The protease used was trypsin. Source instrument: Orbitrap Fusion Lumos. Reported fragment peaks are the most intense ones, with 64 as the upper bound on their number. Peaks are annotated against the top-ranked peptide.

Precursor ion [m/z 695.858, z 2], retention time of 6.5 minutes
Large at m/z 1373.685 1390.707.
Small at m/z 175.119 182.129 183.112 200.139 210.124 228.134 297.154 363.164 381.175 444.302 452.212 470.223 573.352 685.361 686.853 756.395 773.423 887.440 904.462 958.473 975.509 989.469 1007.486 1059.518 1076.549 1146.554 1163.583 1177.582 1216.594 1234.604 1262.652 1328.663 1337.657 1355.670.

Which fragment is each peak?
1390.707: prec, 686.853: prec-H2O++, 1163.583: y10, 200.139: a2, 175.119: y1, 1146.554: y10-NH3, 887.440: y7-NH3, 1216.594: b11, 756.395: y6-NH3, 228.134: b2, 958.473: y8-NH3, 904.462: y7, 773.423: y6, 444.302: y3, 1262.652: y11, 1076.549: y9, 685.361: y5-NH3, 573.352: y4, 1059.518: y9-NH3, 975.509: y8, 470.223: b5-NH3, 297.154: b3-H2O, 210.124: b2-H2O

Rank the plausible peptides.
QVSTAMAEEIRR (99%)

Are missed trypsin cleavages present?
Cleavage did not occur after R11; the total is 1.

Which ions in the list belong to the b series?
b2 and b11.